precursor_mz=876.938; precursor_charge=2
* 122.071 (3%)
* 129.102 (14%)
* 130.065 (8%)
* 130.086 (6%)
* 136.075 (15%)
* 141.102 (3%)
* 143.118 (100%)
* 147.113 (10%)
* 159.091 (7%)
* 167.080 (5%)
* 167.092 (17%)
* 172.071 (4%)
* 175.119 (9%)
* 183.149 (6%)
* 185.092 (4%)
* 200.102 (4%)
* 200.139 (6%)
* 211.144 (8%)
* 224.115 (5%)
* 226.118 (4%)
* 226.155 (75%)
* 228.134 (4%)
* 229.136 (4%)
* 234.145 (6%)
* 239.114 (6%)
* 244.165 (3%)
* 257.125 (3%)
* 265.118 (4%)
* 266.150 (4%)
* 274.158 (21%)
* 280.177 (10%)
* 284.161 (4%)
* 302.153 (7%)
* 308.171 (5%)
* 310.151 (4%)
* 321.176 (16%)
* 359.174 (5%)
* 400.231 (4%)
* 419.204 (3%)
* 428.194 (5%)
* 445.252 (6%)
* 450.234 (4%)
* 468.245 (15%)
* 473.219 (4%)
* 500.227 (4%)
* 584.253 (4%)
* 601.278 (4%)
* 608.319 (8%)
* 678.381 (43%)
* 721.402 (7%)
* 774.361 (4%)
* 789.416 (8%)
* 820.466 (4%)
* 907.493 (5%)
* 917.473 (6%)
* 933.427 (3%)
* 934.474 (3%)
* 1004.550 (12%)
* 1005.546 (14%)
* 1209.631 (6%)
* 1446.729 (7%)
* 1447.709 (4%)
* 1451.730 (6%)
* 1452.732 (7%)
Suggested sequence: [+57.0215]-LMGGGAGFAQQPLFSSK
Est. probability: 0.70
Precursor neutral mass: 1751.861 Da
Peak assignments:
* 122.071 (3%) [?]
* 129.102 (14%) [y1-H2O]
* 130.065 (8%) [?]
* 130.086 (6%) [y1-NH3]
* 136.075 (15%) [?]
* 141.102 (3%) [?]
* 143.118 (100%) [a1]
* 147.113 (10%) [y1]
* 159.091 (7%) [?]
* 167.080 (5%) [?]
* 167.092 (17%) [?]
* 172.071 (4%) [int GGG]
* 175.119 (9%) [?]
* 183.149 (6%) [int PL-CO]
* 185.092 (4%) [?]
* 200.102 (4%) [int AQ]
* 200.139 (6%) [?]
* 211.144 (8%) [int PL]
* 224.115 (5%) [?]
* 226.118 (4%) [int QP]
* 226.155 (75%) [?]
* 228.134 (4%) [?]
* 229.136 (4%) [?]
* 234.145 (6%) [y2]
* 239.114 (6%) [?]
* 244.165 (3%) [?]
* 257.125 (3%) [int QQ]
* 265.118 (4%) [?]
* 266.150 (4%) [?]
* 274.158 (21%) [a2]
* 280.177 (10%) [?]
* 284.161 (4%) [?]
* 302.153 (7%) [b2]
* 308.171 (5%) [?]
* 310.151 (4%) [?]
* 321.176 (16%) [y3]
* 359.174 (5%) [b3]
* 400.231 (4%) [?]
* 419.204 (3%) [?]
* 428.194 (5%) [?]
* 445.252 (6%) [?]
* 450.234 (4%) [y4-H2O]
* 468.245 (15%) [y4]
* 473.219 (4%) [b5]
* 500.227 (4%) [?]
* 584.253 (4%) [?]
* 601.278 (4%) [b7]
* 608.319 (8%) [?]
* 678.381 (43%) [y6]
* 721.402 (7%) [?]
* 774.361 (4%) [?]
* 789.416 (8%) [y7-NH3]
* 820.466 (4%) [?]
* 907.493 (5%) [?]
* 917.473 (6%) [y8-NH3]
* 933.427 (3%) [?]
* 934.474 (3%) [?]
* 1004.550 (12%) [?]
* 1005.546 (14%) [y9]
* 1209.631 (6%) [y11]
* 1446.729 (7%) [?]
* 1447.709 (4%) [?]
* 1451.730 (6%) [y15]
* 1452.732 (7%) [y15 iso1]

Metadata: Sampled organism(s): Escherichia coli. Digestion: trypsin. The fragmentation method was HCD, and the measurements were made on Q Exactive.